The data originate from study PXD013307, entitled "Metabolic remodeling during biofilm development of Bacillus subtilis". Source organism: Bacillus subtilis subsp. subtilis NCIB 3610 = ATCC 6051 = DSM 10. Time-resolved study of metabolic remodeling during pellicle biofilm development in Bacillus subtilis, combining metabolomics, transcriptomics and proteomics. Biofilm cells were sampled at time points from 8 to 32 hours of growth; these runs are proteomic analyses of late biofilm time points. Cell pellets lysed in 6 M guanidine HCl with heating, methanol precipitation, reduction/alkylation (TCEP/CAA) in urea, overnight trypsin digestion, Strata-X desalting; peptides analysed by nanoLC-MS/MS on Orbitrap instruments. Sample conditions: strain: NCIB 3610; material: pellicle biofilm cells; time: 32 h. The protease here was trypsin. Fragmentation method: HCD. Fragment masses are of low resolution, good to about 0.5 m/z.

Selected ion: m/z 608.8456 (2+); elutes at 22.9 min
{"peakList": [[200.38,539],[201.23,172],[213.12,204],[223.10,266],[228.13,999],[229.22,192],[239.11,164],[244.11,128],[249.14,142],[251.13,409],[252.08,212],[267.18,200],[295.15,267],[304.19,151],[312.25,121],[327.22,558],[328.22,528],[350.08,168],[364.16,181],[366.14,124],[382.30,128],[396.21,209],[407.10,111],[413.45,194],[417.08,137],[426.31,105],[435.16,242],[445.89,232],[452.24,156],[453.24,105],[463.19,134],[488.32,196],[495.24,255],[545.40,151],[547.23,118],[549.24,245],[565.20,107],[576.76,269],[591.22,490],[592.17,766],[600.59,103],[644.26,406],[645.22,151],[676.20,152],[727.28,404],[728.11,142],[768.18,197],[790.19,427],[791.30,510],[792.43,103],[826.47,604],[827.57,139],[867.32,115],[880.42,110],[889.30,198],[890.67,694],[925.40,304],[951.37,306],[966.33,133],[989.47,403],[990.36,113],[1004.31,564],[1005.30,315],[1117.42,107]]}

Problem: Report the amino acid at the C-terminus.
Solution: Arginine, written R.

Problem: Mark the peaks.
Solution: y3 +NKR 417.08, y4 +A 488.32, y6 +GV 644.26, y7 +M[Oxidation] 791.30, y7^2 396.21, y8 +V 890.67, y8^2 445.89, y9 +V 989.47, y9^2 495.24, b2 +NI 228.13, b3 +V 327.22, b4 +V 426.31, y6 isotope 645.22, y7 isotope 792.43, y9 isotope 990.36

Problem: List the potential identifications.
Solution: NIVVM[Oxidation]GVANKR
Confidence: 99%